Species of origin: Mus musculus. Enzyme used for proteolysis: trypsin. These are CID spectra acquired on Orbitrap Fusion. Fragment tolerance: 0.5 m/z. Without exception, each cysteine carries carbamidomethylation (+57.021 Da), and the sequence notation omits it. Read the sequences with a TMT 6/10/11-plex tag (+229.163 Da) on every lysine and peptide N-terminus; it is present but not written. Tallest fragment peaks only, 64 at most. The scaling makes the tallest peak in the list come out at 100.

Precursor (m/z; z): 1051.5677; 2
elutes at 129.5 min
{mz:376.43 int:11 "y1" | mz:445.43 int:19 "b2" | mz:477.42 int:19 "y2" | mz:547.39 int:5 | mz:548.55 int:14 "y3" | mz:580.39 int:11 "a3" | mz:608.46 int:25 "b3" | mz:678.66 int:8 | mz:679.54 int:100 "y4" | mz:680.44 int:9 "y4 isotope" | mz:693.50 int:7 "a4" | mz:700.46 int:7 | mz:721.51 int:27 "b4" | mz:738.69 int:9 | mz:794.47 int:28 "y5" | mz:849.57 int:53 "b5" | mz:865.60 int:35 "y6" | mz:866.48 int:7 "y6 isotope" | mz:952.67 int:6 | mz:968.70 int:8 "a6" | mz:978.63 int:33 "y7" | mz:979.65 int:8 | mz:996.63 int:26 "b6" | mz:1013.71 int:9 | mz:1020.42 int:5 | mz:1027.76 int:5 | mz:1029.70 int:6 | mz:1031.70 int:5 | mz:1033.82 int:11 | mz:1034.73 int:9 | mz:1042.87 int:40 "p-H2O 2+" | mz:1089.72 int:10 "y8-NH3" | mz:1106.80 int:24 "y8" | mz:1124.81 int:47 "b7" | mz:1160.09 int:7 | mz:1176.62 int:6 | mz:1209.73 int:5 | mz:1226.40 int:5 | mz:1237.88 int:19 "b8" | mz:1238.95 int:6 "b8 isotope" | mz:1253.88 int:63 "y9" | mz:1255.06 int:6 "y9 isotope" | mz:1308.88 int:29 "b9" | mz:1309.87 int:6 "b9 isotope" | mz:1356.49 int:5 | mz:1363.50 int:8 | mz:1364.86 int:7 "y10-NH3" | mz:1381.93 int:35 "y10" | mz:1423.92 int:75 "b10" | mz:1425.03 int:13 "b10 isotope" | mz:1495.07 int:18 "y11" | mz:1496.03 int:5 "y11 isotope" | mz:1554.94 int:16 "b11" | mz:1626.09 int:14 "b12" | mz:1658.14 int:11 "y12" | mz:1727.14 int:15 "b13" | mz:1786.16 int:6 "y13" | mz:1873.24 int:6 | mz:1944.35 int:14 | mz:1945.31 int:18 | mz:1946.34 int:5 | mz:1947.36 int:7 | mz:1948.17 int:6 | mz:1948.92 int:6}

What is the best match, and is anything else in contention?
SQYLQFQLADMATK
Posterior probability: 0.99

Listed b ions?
b2, b3, b4, b5, b6, b7, b8, b9, b10, b11, b12 and b13.

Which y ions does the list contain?
y1, y2, y3, y4, y5, y6, y7, y8, y9, y10, y11, y12 and y13.

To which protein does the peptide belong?
Isobutyryl-CoA dehydrogenase, mitochondrial (Acad8, Q9D7B6), residues 310 to 323.

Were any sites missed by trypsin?
Zero.